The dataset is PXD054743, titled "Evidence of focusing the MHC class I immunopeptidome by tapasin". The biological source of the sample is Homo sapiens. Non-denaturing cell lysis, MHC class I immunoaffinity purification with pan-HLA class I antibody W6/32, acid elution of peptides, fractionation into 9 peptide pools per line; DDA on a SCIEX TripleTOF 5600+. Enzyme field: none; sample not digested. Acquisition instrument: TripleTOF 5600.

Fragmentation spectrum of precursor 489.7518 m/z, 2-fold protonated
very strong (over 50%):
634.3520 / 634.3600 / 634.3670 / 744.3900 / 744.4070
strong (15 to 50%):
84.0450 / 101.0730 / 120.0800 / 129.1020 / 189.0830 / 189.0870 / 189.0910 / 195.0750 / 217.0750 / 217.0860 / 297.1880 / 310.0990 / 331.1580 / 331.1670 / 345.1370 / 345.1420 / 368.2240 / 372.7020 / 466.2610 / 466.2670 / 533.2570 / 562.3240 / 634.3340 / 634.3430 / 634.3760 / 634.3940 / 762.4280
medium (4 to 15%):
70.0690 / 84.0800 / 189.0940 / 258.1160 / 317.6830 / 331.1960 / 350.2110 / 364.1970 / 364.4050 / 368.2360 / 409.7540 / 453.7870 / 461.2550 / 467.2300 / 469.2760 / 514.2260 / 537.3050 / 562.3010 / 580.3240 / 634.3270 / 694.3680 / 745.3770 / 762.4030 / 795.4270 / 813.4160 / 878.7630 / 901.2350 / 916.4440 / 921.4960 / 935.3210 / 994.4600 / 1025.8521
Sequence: SEQPAKATF
Probability: 0.99
PTMs: none | Cleavages seen: 5 of 8 | Taxon: Homo sapiens | Residues the ladder does not order: S1-E2, K6-T8
Peak labels: 84.0450 [Imm-E-18], 84.0800 [Imm-K-17], 120.0800 [Imm-F], 189.0870 [a(2)], 217.0860 [b(2)], 317.6830 [y(6)(2+)], 345.1420 [b(3)], 372.7020 [y(7)-18(2+)], 466.2670 [y(4)], 469.2760 [internal PAKAT], 537.3050 [y(5)], 634.3520 [y(6)], 744.4070 [y(7)-18], 813.4160 [b(8)]